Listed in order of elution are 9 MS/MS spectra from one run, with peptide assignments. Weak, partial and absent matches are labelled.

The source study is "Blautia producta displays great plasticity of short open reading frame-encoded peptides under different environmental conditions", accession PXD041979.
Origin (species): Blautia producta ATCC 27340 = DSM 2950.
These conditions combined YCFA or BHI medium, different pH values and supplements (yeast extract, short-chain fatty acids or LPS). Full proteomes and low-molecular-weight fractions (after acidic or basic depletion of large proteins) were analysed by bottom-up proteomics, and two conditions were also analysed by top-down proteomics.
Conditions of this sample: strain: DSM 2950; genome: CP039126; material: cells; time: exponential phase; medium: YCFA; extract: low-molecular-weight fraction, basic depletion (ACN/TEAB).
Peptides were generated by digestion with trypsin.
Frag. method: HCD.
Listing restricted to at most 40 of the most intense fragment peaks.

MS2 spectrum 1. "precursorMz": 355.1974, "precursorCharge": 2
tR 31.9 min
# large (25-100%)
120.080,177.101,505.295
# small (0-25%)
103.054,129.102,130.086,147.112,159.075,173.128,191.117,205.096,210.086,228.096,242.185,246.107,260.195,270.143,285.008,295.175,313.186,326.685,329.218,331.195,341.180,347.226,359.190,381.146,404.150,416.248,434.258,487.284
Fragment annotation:
147.112 y1
260.195 y2
347.226 y3
434.258 y4
505.295 y5
326.685 y6^2
205.096 b2
129.102 y1-H2O
130.086 y1-NH3
242.185 y2-H2O
329.218 y3-H2O
416.248 y4-H2O
487.284 y5-H2O
177.101 a2
159.075 int AS
228.096 int ASS-H2O
246.107 int ASS
359.190 int ASSI
120.080 immonium F
Best match: GFASSIK (99%)

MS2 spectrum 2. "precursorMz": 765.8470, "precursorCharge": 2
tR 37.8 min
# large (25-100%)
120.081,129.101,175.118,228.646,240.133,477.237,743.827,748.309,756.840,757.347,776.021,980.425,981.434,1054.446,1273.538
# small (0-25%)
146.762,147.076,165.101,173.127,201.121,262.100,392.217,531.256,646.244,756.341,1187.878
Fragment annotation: none made
Best match: unidentified

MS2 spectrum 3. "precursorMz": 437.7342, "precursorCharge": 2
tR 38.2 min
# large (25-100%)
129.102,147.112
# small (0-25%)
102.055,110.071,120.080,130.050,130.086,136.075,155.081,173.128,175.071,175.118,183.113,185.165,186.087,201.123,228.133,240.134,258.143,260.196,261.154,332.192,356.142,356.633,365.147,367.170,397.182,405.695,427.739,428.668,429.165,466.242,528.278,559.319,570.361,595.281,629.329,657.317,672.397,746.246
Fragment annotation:
147.112 y1
261.154 y2
332.192 y3
559.319 y5
672.397 y6
129.102 y1-H2O
130.086 y1-NH3
175.071 a2
Best match: DSLNLANK (90%)

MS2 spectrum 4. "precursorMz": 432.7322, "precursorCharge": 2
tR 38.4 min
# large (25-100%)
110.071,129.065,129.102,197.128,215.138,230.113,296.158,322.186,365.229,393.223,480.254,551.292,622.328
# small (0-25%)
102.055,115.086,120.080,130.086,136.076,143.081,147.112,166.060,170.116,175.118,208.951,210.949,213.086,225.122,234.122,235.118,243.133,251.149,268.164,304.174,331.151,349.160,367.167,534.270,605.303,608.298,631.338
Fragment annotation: none made
Best match: not identified

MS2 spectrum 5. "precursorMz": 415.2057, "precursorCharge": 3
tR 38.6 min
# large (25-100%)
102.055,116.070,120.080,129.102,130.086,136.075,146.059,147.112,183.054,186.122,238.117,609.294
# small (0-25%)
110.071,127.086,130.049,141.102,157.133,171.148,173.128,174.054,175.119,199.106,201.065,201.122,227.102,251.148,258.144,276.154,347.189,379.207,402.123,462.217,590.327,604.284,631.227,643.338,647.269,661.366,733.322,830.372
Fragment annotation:
175.119 y1
604.284 y4
733.322 y5
830.372 y6
186.122 a2
102.055 immonium E
110.071 immonium H
136.075 immonium Y
Best match: NVLSPEEYHR (60%)

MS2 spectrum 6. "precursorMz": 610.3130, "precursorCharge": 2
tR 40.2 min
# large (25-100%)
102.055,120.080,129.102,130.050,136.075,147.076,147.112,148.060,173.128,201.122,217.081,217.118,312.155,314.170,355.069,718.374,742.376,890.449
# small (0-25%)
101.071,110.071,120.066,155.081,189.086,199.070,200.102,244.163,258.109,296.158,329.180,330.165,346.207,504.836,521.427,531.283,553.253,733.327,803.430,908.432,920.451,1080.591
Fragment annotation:
147.112 y1
346.207 y3
803.430 y7
890.449 y8
217.081 b2
330.165 b3
129.102 y1-H2O
201.122 y2-NH3
329.180 y3-NH3
199.070 b2-H2O
312.155 b3-H2O
102.055 a1
189.086 a2
101.071 immonium Q
Best match: ESLSEQSLQAK (90%)

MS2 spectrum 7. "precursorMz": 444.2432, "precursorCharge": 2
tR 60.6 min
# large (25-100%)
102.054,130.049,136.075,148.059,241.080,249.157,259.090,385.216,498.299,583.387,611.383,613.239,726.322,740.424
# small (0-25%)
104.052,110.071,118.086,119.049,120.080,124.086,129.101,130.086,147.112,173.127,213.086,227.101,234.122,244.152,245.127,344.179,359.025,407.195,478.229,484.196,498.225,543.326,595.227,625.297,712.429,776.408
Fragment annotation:
148.059 y1
385.216 b3
498.299 b4
611.383 b5
740.424 b6
130.049 y1-H2O
259.090 y2-H2O
583.387 a5
712.429 a6
102.054 immonium E
Best match: RIDLIEE (75%)

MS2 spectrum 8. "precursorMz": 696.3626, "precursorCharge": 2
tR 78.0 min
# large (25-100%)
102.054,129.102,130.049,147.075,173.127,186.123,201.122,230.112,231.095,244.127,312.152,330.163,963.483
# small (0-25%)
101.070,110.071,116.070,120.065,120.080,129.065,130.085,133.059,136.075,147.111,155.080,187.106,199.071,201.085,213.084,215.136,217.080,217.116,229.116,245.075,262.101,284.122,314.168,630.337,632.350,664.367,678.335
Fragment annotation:
664.367 y6
963.483 y9
217.080 b2
330.163 b3
199.071 b2-H2O
312.152 b3-H2O
102.054 a1
136.075 immonium Y
Best match: ESLVPSDGVIYGR (55%)

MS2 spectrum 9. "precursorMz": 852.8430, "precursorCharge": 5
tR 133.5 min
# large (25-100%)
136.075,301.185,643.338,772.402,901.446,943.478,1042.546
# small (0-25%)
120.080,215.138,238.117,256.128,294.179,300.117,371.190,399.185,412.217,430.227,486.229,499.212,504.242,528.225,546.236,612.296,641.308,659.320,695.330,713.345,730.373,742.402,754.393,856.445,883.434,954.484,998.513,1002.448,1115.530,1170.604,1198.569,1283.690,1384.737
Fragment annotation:
301.185 y3
430.227 y4
643.338 y6
742.402 y7
856.445 y8
943.478 y9
1042.546 y10
1170.604 y11
1283.690 y12
1384.737 y13
546.236 b5
659.320 b6
772.402 b7
901.446 b8
412.217 y4-H2O
300.117 b3-H2O
399.185 b4-H2O
528.225 b5-H2O
641.308 b6-H2O
754.393 b7-H2O
883.434 b8-H2O
215.138 int IT
238.117 int PAS-H2O
256.128 int PAS
499.212 int PDTNA
504.242 int PASFT
612.296 int PDTNAI
120.080 immonium F
136.075 immonium Y
Best match: ESTVEIIEPITYSVSIPASFTPDTNAITLQVSNVNVEPGK (90%)